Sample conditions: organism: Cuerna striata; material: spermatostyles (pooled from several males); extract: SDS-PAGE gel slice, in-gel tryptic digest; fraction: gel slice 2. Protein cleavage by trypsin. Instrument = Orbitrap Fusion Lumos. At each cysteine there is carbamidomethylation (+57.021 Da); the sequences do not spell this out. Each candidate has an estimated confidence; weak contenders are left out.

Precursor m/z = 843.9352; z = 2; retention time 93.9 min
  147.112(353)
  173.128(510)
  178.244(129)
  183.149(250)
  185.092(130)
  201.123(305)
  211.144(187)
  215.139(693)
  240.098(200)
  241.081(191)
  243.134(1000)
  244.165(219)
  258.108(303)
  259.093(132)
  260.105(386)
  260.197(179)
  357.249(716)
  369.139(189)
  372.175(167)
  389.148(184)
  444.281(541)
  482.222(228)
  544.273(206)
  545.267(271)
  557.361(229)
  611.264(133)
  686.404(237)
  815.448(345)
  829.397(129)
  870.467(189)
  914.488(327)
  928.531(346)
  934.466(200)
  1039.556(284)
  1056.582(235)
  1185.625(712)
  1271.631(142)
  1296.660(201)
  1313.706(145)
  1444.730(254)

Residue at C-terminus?
Lysine [K].

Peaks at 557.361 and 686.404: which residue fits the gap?
Gap 129.043: glutamate (E), residue mass 129.043.

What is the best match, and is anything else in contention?
LEMQEQLEELSPIK (prob. 0.99)

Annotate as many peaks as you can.
147.112	y1
173.128	internal LS-CO
183.149	internal PI-CO
185.092	internal SP
201.123	internal LS
211.144	internal PI
215.139	a2
240.098	internal QE-H2O
241.081	internal EE-H2O
243.134	b2
258.108	internal QE
259.093	internal EE
260.105	internal MQ
260.197	y2
357.249	y3
372.175	internal LEE
389.148	internal EMQ
444.281	y4
557.361	y5
686.404	y6
815.448	y7
928.531	y8
1039.556	y9-NH3
1056.582	y9
1185.625	y10
1296.660	y11-NH3
1313.706	y11
1444.730	y12

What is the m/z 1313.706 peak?
The ion y11 accounts for m/z 1313.706: the last 11 residues (QEQLEELSPIK), charge 1+.